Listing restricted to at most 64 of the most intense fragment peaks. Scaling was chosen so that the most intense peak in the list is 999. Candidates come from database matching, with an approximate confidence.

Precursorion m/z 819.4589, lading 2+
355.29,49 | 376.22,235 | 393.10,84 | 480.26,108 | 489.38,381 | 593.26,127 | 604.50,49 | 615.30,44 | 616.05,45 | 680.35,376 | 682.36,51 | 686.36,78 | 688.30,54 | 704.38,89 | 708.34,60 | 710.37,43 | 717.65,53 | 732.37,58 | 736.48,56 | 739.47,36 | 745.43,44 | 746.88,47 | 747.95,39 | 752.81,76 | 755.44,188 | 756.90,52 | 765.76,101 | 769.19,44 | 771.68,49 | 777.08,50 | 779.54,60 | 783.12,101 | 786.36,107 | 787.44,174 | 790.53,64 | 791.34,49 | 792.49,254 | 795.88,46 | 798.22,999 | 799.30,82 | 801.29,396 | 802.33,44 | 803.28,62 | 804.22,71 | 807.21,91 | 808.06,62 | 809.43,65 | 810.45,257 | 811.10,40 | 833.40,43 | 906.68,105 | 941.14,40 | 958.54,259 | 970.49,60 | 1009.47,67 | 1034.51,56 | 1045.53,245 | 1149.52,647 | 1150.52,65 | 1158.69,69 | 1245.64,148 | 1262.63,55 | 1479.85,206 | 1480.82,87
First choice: (tmt)-YSLSPEQDIK(tmt), 0.99
Precursor mass error: -2.8 ppm
Share of listed intensity explained: 41%
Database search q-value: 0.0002
Peaks accounted for:
376.22 y1
393.10 b1
480.26 b2
489.38 y2
593.26 b3
604.50 y3
680.35 b4
732.37 y4
810.45 parent-H2O++
958.54 y6
1034.51 b7
1045.53 y7
1149.52 b8
1150.52 b8 isotope
1158.69 y8
1245.64 y9
1262.63 b9

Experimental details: The sample is from Rattus norvegicus. Recorded for this sample: strain: Han Wistar (RjHan:WI); time: 12 weeks on diet; diet: CDAA and CSAA animals mixed in one TMT plex. Proteolytic enzyme: trypsin. Acquisition details: instrument Orbitrap Fusion Lumos, fragmentation CID. Expect fragment mass errors of up to 0.5 m/z.